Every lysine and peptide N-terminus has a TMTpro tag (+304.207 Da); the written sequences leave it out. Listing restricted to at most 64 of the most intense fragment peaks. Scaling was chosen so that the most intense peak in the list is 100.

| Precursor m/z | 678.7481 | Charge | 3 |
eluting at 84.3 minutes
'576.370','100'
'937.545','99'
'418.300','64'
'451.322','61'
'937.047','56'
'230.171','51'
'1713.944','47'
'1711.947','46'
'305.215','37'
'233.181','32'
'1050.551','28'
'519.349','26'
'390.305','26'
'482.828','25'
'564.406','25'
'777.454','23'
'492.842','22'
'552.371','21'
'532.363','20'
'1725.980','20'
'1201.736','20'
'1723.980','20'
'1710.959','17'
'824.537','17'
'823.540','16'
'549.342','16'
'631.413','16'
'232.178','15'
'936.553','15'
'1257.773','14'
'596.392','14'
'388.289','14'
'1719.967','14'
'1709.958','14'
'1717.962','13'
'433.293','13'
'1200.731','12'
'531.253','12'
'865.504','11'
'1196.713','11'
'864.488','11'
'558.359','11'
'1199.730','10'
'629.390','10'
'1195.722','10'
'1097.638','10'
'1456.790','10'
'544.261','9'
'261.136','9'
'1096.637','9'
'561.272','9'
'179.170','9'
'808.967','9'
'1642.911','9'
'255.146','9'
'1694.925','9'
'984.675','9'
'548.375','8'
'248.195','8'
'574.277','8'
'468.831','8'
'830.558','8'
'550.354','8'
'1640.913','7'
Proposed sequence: LMEVSADKTK
Confidence: 90%
Molecular formula: C71[13C]21H159N15[15N]6O26S
Calculated monoisotopic mass: 2033.2012 Da
Bonds covered: 8 of 9
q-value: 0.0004
Source protein: Lupus La protein homolog (Ssb, P32067)
Taxon: Mus musculus
Precursor neutral mass: 2033.222 Da
Order taken from the database: E3-V4
Fragment ions: 451.322 (y1); 552.371 (y2); 984.675 (y3); 492.842 (y3²⁺); 550.354 (y4²⁺); 1257.773 (y6); 629.390 (y6²⁺); 808.967 (y9²⁺); 418.300 (b1); 549.342 (b2); 777.454 (b4); 864.488 (b5); 1050.551 (b7); 390.305 (a1); 305.215 (intact tag)

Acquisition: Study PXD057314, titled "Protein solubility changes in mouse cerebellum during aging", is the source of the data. Origin (species): Mus musculus. Conditions of this sample: run type: fraction series; material: cerebellum; fraction: 20. The proteins were cleaved with trypsin. Fragmentation: HCD; instrument: Orbitrap Exploris 480.